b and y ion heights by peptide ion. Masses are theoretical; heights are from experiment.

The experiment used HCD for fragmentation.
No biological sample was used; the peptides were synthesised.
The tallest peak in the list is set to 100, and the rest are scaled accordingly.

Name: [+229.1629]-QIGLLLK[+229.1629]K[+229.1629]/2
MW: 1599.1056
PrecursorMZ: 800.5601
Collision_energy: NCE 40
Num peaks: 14
358.229 100 b1
376.276 95 y1
471.313 30 b2
528.334 33 b3
621.949 11 y7 2+
641.418 47 b4
733.534 32 y2
754.502 41 b5
846.618 29 y3
867.586 27 b6
959.702 31 y4
1072.786 9 y5
1129.807 52 y6
1242.891 35 y7

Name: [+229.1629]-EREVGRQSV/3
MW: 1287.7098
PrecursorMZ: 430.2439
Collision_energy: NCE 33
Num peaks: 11
118.086 36 y1
205.118 30 y2
258.161 68 b2 2+
322.682 33 b3 2+
323.188 12 y6 2+
359.213 33 b1
465.759 17 y8 2+
478.777 71 b6 2+
546.299 100 y5
645.368 54 y6
774.410 30 y7

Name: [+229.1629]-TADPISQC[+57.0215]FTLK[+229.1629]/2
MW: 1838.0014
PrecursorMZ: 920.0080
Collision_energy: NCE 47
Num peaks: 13
331.218 36 b1
376.276 29 y1
402.255 24 b2
489.360 11 y2
517.282 100 b3
590.407 8 y3
614.335 10 b4
727.419 6 b5
737.476 4 y4
814.451 2 b6
897.507 2 y5
1025.565 1 y6
1102.540 1 b8

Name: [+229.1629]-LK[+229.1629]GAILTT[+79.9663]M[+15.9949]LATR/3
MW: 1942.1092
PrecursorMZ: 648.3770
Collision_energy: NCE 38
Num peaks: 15
175.119 51 y1
276.167 15 y2
343.254 23 b1
347.204 20 y3
350.760 19 b2 2+
379.270 18 b3 2+
414.789 87 b4 2+
460.288 16 y4
471.331 100 b5 2+
527.873 88 b6 2+
578.397 33 b7 2+
607.323 8 y5
828.571 5 b4
941.655 9 b5
1054.739 8 b6

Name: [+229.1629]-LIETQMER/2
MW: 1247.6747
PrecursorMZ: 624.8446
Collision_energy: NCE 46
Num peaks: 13
175.119 100 y1
304.162 9 y2
343.254 76 b1
435.202 8 y3
456.338 49 b2
563.261 7 y4
585.381 68 b3
664.308 25 y5
686.429 23 b4
793.351 7 y6
814.487 14 b5
906.435 12 y7
945.528 1 b6

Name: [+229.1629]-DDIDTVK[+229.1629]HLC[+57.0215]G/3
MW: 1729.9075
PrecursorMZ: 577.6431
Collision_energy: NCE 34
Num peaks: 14
236.070 14 y2
345.197 23 b1
349.154 5 y3
460.224 14 b2
486.213 12 y4
522.297 9 y7 2+
573.308 8 b3
623.358 100 b7 2+
688.335 25 b4
691.888 29 b8 2+
748.430 3 b9 2+
789.383 13 b5
843.471 6 y5
888.451 4 b6

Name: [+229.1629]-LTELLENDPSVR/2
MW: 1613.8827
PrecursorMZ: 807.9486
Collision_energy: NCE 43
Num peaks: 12
175.119 22 y1
274.187 3 y2
343.254 14 b1
361.219 1 y3
444.302 8 b2
458.272 100 y4
573.345 21 b3
686.429 12 b4
799.513 4 b5
928.555 3 b6
1042.598 2 b7
1157.625 3 b8

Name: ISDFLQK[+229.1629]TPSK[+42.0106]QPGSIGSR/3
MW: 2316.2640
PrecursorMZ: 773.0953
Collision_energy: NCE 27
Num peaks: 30
175.119 5 y1
201.123 5 b2
316.150 18 b3
319.172 12 y3
337.185 18 y7 2+
432.257 3 y4
463.219 21 b4
519.289 3 y5
531.313 11 b7 2+
576.310 14 y6
578.309 33 y11 2+
581.837 11 b8 2+
628.833 4 y12 2+
673.363 100 y7
704.361 3 b6
758.932 9 b11 2+
801.421 23 y8
807.462 38 y13 2+
822.962 10 b12 2+
871.488 33 b13 2+
928.034 22 y15 2+
971.527 8 y9
1001.568 5 y16 2+
1058.559 9 y10
1059.081 7 y17 2+
1061.619 8 b7
1102.597 5 y18 2+
1155.612 73 y11
1162.667 19 b8
1256.659 11 y12

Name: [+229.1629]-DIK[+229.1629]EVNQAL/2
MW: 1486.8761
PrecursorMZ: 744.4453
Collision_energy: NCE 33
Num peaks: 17
132.102 2 y1
203.139 1 y2
331.198 2 y3
345.197 14 b1
445.241 1 y4
458.281 5 b2
472.794 22 b4 2+
522.329 19 b5 2+
579.350 37 b6 2+
643.379 100 b7 2+
678.898 84 b8 2+
815.539 2 b3
944.582 5 b4
1030.609 3 y7
1043.650 5 b5
1143.693 5 y8
1157.693 5 b6

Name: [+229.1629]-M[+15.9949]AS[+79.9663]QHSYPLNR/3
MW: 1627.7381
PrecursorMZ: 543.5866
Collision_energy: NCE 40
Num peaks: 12
175.119 30 y1
250.153 6 y4 2+
289.162 6 y2
377.206 6 b1
402.246 7 y3
440.683 2 b5 2+
443.730 9 y7 2+
448.243 4 b2
499.299 100 y4
662.362 44 y5
749.394 69 y6
886.453 5 y7

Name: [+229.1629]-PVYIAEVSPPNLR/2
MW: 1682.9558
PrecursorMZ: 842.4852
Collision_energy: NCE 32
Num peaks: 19
175.119 52 y1
288.203 18 y2
327.223 5 b1
426.291 100 b2
499.299 6 y4
589.355 100 b3
596.352 69 y5
683.383 41 y6
702.439 64 b4
773.476 41 b5
782.452 56 y7
902.518 59 b6
911.495 27 y8
982.532 62 y9
1001.587 33 b7
1088.619 52 b8
1095.616 31 y10
1258.679 35 y11
1357.747 6 y12

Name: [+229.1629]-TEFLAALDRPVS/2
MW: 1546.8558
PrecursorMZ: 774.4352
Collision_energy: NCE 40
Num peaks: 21
205.118 5 y2
302.171 36 y3
331.218 45 b1
458.272 100 y4
460.260 77 b2
573.299 6 y5
607.329 63 b3
623.853 24 b9 2+
672.380 5 b10 2+
686.383 5 y6
720.413 50 b4
721.914 5 b11 2+
757.420 10 y7
791.450 53 b5
828.457 15 y8
862.487 43 b6
941.541 10 y9
975.571 8 b7
1088.610 16 y10
1090.598 19 b8
1217.652 6 y11

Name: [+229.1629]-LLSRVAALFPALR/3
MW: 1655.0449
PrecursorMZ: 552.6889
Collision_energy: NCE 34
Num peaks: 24
175.119 100 y1
228.650 9 y4 2+
288.203 3 y2
302.184 6 y5 2+
343.254 10 b1
350.239 69 b4 2+
359.240 3 y3
399.774 5 b5 2+
435.292 9 b6 2+
456.293 38 y4
470.811 12 b7 2+
527.353 35 b8 2+
543.370 9 b3
600.887 81 b9 2+
603.361 29 y5
649.413 15 b10 2+
657.406 15 y12 2+
684.932 96 b11 2+
716.445 18 y6
741.474 42 b12 2+
787.482 15 y7
858.520 13 y8
957.588 11 y9
1200.767 4 b9